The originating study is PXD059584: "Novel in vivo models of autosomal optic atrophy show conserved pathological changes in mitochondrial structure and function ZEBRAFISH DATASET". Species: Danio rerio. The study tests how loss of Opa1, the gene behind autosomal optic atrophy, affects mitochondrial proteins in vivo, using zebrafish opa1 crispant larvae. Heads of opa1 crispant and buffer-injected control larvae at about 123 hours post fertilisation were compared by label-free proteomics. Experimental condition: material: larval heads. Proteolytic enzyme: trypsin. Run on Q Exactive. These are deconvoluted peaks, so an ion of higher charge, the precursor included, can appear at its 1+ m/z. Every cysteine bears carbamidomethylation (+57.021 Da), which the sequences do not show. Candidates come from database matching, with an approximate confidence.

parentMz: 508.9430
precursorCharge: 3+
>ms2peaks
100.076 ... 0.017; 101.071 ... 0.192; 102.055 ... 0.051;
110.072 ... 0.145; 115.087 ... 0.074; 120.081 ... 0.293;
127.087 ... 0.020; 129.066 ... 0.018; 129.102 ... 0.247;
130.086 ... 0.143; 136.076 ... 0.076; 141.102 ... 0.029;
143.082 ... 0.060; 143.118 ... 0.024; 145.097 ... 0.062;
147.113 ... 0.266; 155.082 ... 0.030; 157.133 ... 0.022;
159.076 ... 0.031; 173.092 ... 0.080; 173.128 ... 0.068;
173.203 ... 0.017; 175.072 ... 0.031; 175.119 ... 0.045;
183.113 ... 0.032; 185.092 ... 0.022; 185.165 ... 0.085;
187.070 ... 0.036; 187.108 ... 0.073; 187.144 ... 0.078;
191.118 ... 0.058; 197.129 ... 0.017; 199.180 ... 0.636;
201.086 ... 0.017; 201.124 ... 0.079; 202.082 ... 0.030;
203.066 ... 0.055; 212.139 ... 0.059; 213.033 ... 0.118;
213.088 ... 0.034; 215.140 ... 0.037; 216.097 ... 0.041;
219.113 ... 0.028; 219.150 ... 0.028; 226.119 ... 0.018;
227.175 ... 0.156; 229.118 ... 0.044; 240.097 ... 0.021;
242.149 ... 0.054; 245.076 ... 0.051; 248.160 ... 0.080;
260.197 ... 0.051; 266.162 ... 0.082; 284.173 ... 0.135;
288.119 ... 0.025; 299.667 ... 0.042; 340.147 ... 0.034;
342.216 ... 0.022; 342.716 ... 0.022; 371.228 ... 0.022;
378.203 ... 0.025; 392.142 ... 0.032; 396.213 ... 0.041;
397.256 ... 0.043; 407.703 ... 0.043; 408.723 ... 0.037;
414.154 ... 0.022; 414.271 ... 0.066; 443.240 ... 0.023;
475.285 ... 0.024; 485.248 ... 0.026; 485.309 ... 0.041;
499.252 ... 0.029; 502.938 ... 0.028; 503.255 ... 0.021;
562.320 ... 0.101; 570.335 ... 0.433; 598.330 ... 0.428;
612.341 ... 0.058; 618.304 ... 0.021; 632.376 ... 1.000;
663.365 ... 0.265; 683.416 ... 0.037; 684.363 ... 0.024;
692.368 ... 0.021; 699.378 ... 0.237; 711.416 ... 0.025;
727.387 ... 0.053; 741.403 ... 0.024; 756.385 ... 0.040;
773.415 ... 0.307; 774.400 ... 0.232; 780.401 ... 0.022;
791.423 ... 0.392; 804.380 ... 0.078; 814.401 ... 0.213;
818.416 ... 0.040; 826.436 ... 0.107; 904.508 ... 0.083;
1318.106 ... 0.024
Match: AAERGLIDSSQLHK (99%)
Mods: none; Formula: C64H109N21O22; Calculated mass: 1523.8056 Da; Explained intensity: 34%; Taxon: Danio rerio; Observed mass: 1523.807 Da; Order not shown by the fragments: E3-G5, S10-Q11
Ion assignments:
101.071  immonium Q
102.055  immonium E
110.072  immonium H
115.087  a2
129.102  y1-18
130.086  y1-17
143.082  b2
147.113  y1
266.162  y2-18
284.173  y2
299.667  b6^2
397.256  y3
407.703  y7^2
485.248  b5
502.938  precursor-18^3
570.335  a6
598.330  b6
612.341  y5
683.416  a7
699.378  y6
711.416  b7
727.387  y13^2
814.401  y7
826.436  b8